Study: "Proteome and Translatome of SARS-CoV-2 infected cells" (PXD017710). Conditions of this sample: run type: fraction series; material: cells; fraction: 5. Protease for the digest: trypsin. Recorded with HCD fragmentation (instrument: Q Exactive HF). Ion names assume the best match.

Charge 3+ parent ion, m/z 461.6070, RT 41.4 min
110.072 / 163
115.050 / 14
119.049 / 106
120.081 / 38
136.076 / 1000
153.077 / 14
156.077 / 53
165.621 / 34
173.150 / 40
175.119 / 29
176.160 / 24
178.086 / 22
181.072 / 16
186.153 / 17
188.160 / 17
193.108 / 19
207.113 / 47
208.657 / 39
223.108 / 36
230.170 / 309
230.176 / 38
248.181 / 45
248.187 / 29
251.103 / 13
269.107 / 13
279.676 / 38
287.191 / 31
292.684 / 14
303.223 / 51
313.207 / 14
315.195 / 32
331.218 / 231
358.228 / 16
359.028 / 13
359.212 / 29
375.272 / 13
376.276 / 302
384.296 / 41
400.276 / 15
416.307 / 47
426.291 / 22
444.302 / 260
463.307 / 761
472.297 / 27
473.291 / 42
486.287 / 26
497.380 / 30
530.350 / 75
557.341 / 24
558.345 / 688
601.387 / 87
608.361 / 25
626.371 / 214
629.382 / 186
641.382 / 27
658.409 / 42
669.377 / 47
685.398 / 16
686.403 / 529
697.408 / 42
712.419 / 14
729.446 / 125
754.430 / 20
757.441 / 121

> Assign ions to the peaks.
376.276 y1 +K(+229.16) | 463.307 y2 +S | 626.371 y3 +Y | 697.408 y4 +A | 754.430 y5 +G | 331.218 b1 +(+229.16)-T | 444.302 b2 +L | 558.345 b3 +N | 629.382 b4 +A | 686.403 b5 +G | 757.441 b6 +A | 608.361 y3-H2O | 426.291 b2-H2O | 669.377 b5-NH3 | 303.223 a1 | 416.307 a2 | 530.350 a3 | 601.387 a4 | 658.409 a5 | 729.446 a6 | 223.108 int. YS-CO | 251.103 int. YS | 136.076 immonium Y | 230.170 cleaved tag

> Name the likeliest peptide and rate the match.
#1 (+229.16)-TLNAGAYSK(+229.16) (prob. 99%)

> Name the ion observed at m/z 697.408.
m/z 697.408, ion y4, the last 4 residues (AYSK), charge 1+.

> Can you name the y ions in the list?
y1, y2, y3, y4 and y5.